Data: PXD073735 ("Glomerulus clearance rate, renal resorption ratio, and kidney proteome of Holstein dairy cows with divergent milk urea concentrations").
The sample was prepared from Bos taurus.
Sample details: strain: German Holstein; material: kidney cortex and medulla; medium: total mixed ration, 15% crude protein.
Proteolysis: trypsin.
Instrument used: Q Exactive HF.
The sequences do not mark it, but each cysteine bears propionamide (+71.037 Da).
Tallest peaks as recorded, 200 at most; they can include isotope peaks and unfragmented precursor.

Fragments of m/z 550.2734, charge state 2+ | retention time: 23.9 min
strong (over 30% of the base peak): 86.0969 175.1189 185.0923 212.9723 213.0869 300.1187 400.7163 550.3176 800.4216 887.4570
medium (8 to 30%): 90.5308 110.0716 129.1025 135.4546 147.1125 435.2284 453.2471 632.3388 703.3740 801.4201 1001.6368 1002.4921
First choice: DPSPESPSKR
Confidence: highly likely, 90%
PTMs: none
Molecular formula: C45H74N14O18
Intensity explained: 48%
Cleavages seen: 4 of 9
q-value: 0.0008
Protein: Neuroendocrine secretory protein 55 (GNAS, O18979)
Protein's organism: Bos taurus
Residues whose order the peaks leave open: D1-P2, E5-K9
Identified fragments: 175.1189 is y1, 703.3740 is y6, 800.4216 is y7, 400.7163 is y7^2, 887.4570 is y8, 213.0869 is b2, 300.1187 is b3, 435.2284 is y8-H2O^2, 185.0923 is a2, 801.4201 is y7 M+1